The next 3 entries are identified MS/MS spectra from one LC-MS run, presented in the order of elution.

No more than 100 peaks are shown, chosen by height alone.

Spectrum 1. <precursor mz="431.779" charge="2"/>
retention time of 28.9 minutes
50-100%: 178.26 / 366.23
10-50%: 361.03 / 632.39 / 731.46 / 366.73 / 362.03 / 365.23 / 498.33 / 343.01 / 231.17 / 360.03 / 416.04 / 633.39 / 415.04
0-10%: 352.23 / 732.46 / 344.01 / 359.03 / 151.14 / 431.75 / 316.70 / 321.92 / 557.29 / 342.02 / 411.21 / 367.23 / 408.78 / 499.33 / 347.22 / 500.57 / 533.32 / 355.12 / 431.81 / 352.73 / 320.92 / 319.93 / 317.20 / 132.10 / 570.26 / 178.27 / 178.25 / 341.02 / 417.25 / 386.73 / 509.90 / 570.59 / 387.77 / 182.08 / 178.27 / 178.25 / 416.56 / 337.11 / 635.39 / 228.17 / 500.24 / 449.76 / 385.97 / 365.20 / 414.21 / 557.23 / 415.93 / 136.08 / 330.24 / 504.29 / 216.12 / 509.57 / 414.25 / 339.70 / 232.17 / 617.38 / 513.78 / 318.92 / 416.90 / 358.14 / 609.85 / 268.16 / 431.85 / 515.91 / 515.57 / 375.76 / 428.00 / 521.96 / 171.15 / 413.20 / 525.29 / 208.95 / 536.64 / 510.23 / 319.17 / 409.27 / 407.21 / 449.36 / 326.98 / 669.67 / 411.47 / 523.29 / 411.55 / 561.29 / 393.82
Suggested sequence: KVHPAVVI
Posterior probability: 99%
Mods: none; Formula: C41H71N11O9; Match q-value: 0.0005; Precursor neutral mass: 861.543 Da
Peak assignments: 132.10 = y1; 228.17 = b2; 231.17 = y2; 232.17 = y2 iso1; 268.16 = int. PAV; 316.70 = b6^2+; 317.20 = b6^2+ iso1; 330.24 = y3; 347.22 = b3-H2O; 365.23 = b3; 366.23 = b7^2+; 366.73 = b7^2+ iso1; 367.23 = int. PAVV; 498.33 = y5; 499.33 = y5 iso1; 533.32 = b5; 632.39 = b6; 633.39 = b6 iso1; 635.39 = y6; 731.46 = b7; 732.46 = b7 iso1

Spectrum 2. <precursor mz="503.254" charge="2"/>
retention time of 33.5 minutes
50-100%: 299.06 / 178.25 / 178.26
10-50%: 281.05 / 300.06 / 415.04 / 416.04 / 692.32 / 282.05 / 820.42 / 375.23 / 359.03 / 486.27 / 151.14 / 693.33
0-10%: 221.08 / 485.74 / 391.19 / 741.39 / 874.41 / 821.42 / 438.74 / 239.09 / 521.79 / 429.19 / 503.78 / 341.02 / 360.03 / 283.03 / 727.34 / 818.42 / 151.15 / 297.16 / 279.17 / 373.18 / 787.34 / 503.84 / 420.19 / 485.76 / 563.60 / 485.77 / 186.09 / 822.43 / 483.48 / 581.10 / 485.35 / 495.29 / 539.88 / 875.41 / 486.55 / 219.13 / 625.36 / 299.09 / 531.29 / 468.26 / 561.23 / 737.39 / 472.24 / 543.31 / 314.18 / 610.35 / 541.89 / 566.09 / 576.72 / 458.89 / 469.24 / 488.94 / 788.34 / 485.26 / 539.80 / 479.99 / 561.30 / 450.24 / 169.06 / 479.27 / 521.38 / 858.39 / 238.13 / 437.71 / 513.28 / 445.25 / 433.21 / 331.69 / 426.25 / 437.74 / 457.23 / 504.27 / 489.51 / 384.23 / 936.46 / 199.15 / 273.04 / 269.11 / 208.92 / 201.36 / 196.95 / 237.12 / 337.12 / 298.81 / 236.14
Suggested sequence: GQKPGGSDFL
Posterior probability: 90%
Mods: none; Formula: C44H68N12O15; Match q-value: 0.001; Precursor neutral mass: 1004.493 Da
Peak assignments: 169.06 = b2-NH3; 186.09 = b2; 279.17 = y2; 297.16 = b3-NH3; 314.18 = b3; 429.19 = b9-NH3^2+; 437.71 = b9^2+; 450.24 = b5-H2O; 468.26 = b5; 692.32 = y7; 693.33 = y7 iso1; 727.34 = b8; 820.42 = y8; 821.42 = y8 iso1; 822.43 = y8 iso2; 874.41 = b9; 875.41 = b9 iso1

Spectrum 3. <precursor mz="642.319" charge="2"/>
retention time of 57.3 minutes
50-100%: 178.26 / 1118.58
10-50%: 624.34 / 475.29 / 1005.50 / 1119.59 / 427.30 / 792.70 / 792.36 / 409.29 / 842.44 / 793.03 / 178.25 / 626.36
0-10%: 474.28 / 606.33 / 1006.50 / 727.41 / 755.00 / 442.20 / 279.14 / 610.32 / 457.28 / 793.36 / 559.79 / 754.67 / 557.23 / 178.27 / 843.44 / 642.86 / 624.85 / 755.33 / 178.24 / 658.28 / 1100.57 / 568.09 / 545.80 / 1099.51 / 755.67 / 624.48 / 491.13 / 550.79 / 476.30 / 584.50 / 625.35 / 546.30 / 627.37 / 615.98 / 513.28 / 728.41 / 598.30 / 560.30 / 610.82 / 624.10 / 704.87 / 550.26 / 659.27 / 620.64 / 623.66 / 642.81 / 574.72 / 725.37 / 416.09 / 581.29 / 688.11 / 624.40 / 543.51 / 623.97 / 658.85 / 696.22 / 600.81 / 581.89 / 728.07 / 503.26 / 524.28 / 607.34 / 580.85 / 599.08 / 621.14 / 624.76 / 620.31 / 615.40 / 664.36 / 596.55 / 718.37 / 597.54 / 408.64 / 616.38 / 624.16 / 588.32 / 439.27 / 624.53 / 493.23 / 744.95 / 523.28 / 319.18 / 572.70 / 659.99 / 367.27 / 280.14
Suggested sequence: LAGRDLTDYLM[Oxidation]
Posterior probability: 99%
Mods: oxidation on M11; Formula: C55H90N14O19S; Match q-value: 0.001; Precursor neutral mass: 1282.623 Da
Peak assignments: 279.14 = y2; 280.14 = y2 iso1; 442.20 = y3; 493.23 = y4-CH4SO; 503.26 = b9^2+; 513.28 = b5; 550.26 = y9^2+; 550.79 = b10-H2O^2+; 557.23 = y4; 559.79 = b10^2+; 560.30 = b10^2+ iso1; 610.32 = precursor-CH4SO^2+; 626.36 = b6; 627.37 = b6 iso1; 658.28 = y5; 727.41 = b7; 728.41 = b7 iso1; 842.44 = b8; 843.44 = b8 iso1; 1005.50 = b9; 1006.50 = b9 iso1; 1099.51 = y9; 1100.57 = b10-H2O; 1118.58 = b10; 1119.59 = b10 iso1

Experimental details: Sample from Homo sapiens. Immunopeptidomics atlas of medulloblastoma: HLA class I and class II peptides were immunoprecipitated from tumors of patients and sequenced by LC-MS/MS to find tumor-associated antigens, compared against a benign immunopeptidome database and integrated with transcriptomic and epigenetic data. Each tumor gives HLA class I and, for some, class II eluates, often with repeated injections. Recorded for this sample: material: brain tumor tissue; clinical group: medulloblastoma; extract: HLA class I immunoprecipitation (W6/32). The experiment did not involve protease digestion of the sample. The peptide ions were fragmented by CID; the mass spectrometer was Orbitrap Fusion Lumos.